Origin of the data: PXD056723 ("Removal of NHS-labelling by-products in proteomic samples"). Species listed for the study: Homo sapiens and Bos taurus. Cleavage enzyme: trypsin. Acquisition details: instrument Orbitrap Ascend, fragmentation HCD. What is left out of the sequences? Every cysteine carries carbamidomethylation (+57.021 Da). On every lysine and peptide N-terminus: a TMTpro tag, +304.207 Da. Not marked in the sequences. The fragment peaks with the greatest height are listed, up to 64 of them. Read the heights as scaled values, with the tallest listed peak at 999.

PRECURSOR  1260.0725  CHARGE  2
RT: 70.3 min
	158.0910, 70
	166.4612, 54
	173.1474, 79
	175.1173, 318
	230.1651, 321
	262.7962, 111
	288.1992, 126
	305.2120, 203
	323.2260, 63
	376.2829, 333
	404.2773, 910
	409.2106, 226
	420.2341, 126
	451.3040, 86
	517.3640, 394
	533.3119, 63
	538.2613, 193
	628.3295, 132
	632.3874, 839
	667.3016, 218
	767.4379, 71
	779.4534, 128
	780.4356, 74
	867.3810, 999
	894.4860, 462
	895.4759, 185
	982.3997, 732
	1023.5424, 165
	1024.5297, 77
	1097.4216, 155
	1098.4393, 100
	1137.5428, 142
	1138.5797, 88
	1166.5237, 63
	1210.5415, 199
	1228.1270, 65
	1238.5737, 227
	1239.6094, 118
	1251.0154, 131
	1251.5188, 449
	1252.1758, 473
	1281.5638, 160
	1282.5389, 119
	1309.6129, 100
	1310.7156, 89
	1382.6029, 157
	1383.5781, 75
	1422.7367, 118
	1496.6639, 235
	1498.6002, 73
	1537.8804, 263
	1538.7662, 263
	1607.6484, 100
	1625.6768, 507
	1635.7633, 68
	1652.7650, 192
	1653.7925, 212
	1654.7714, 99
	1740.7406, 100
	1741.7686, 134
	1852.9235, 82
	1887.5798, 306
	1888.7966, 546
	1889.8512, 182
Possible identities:
* VIDFDENTALDDAEEESFR (0.99)
Modifications: only the fixed ones; Formula: C102[13C]7H164N24[15N]2O42; Calculated mass: 2518.1672 Da; Precursor error: -14.6 ppm; Intensity explained: 56%; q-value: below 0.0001; Species: Homo sapiens; Residues the ladder does not order: A13-E14, E16-F18
Assignments: 158.09 (y1-NH3+), 175.12 (y1+), 305.21 (intact tag), 376.28 (a1+), 404.28 (b1+), 517.36 (b2+), 538.26 (y4+), 632.39 (b3+), 667.30 (y5+), 779.45 (b4+), 867.38 (y7+), 894.49 (b5+), 982.40 (y8+), 1023.54 (b6+), 1097.42 (y9+), 1210.54 (y10+), 1281.56 (y11+), 1382.60 (y12+), 1422.74 (b10+), 1496.66 (y13+), 1625.68 (y14+), 1635.76 (b12-NH3+), 1652.77 (b12+), 1740.74 (y15+)